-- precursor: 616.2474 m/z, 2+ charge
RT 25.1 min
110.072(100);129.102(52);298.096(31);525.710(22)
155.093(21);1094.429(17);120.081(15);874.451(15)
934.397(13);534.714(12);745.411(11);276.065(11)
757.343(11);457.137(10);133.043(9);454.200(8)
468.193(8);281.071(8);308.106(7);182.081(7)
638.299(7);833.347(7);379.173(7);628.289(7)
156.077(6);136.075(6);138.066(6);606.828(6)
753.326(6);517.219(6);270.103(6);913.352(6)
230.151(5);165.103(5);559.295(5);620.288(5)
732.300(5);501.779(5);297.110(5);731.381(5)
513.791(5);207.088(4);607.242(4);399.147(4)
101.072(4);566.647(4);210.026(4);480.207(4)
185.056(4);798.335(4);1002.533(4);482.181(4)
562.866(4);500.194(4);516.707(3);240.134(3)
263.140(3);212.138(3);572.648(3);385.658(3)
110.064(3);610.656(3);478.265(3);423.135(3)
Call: HC[Carbamidomethyl]TTKFC[Carbamidomethyl]DY
P(correct): 99%
PTMs: carbamidomethylation on C2 and carbamidomethylation on C7
Monoisotopic mass: 1230.4798 Da
Intensity explained: 57%
Bond coverage: 8 of 8
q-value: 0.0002
Protein: 2',3'-cyclic-nucleotide 3'-phosphodiesterase (CNP, P09543)
Protein's organism: Homo sapiens
Observed mass: 1230.480 Da
Labelled peaks: 182.081 is y_1+ +Y, 297.110 is y_2+ +D, 457.137 is y_3+ +C[Carbamidomethyl], 732.300 is y_5+ +KF, 833.347 is y_6+ +T, 934.397 is y_7+ +T, 1094.429 is y_8+ +C[Carbamidomethyl], 298.096 is b_2+ +HC[Carbamidomethyl], 399.147 is b_3+ +T, 500.194 is b_4+ +T, 628.289 is b_5+ +K, 468.193 is b_7++ +FC[Carbamidomethyl], 525.710 is b_8++ +D, 482.181 is b_4-H2O+, 757.343 is b_6-H2O+, 379.173 is b_6-H2O++, 516.707 is b_8-H2O++, 270.103 is a_2+, 607.242 is prec-H2O++, 212.138 is TK-H2O internal, 230.151 is TK internal, 276.065 is C[Carbamidomethyl]D internal, 308.106 is FC[Carbamidomethyl] internal, 423.135 is FC[Carbamidomethyl]D internal, 478.265 is TTKF internal, 110.072 is imm(H), 120.081 is imm(F), 133.043 is imm(C(cam)), 136.075 is imm(Y)

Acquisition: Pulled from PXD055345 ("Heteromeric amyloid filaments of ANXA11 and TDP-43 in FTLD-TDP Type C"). The sample was obtained from Homo sapiens. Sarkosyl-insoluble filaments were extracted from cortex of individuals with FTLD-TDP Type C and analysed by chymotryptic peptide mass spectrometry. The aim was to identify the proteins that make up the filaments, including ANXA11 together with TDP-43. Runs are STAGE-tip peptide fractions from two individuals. Experimental condition: material: prefrontal cortex, sarkosyl-insoluble filament extract; clinical group: FTLD-TDP type C; extract: sarkosyl-insoluble, chymotrypsin digest; fraction: 2. Proteins were digested with chymotrypsin. How were the spectra acquired? On Q Exactive Plus, using HCD.